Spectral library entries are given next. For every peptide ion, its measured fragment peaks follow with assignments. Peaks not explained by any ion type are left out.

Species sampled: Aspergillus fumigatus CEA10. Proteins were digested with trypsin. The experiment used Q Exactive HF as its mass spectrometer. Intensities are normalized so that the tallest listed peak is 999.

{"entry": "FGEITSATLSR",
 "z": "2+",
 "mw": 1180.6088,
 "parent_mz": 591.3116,
 "peakList": {"1034.546": [159, "y10"], "977.524": [75, "y9"], "848.484": [302, "y8"], "735.400": [928, "y7"], "717.389": [82, "y7-18"], "634.352": [387, "y6"], "547.319": [145, "y5"], "476.281": [113, "y4"], "375.236": [40, "y3"], "334.140": [562, "b3"], "306.146": [97, "a3"], "300.155": [51, "internal GEI"], "262.151": [59, "y2"], "245.124": [54, "y2-17"], "243.133": [34, "internal EI"], "215.138": [174, "internal IT"], "205.097": [732, "b2"], "197.128": [167, "internal IT-18"], "187.144": [55, "internal IT-28"], "187.072": [163, "internal GE"], "177.102": [177, "a2"], "175.119": [251, "y1"], "173.093": [41, "internal AT"], "159.077": [52, "internal SA"], "158.093": [87, "y1-17"], "155.082": [37, "internal AT-18"], "120.081": [999, "F immonium"]}}
Confidence: 99%

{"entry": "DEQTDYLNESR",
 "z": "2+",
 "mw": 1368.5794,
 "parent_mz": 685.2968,
 "peakList": {"997.462": [404, "y8"], "896.405": [397, "y7"], "781.381": [787, "y6"], "618.318": [590, "y5"], "505.235": [302, "y4"], "262.150": [732, "y2"], "245.124": [285, "y2-17"], "245.076": [424, "b2"], "217.080": [999, "a2"], "175.119": [358, "y1"], "136.075": [389, "Y immonium"]}}
Confidence: 99%